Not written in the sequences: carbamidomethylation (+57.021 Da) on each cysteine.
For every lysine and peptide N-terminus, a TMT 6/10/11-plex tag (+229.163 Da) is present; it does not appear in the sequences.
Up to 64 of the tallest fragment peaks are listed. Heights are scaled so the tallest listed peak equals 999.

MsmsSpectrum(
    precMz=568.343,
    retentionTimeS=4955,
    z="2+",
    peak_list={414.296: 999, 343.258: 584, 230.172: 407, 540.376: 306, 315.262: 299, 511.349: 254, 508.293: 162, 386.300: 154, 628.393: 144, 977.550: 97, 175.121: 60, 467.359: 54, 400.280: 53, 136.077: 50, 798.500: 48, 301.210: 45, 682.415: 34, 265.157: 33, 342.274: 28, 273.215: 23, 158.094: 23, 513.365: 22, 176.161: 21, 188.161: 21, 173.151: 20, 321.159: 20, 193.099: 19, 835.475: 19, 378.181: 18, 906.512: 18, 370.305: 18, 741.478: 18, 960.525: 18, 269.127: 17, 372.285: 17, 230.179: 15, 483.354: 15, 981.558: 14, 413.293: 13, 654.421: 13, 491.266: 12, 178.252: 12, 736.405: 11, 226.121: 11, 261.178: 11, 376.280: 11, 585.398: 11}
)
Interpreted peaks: Imm-Y (136.077) | y1-NH3 (158.094) | y1 (175.121) | whole tag (230.172) | a1 (273.215) | b1 (301.210) | y2-NH3 (321.159) | a2 (372.285) | y3-NH3 (378.181) | b2 (400.280) | y4-NH3 (491.266) | y4 (508.293) | b3 (513.365) | b4 (628.393) | y6 (736.405) | b5 (741.478) | b6 (798.500) | y7 (835.475)
Best candidate: AVIDLGYR
Certainty: 99%
Molecular formula: C49[13C]4H87N12[15N]O14
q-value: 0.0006

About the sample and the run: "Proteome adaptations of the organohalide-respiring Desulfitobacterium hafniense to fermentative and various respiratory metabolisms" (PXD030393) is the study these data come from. The sample material stems from Desulfitobacterium hafniense DCB-2. Recorded for this sample: strain: DCB-2; material: cells; extract: OFF-Gel peptide fraction; fraction: 07. The protein sample was treated with trypsin for digestion. Run on Orbitrap Fusion Lumos, fragmented with HCD.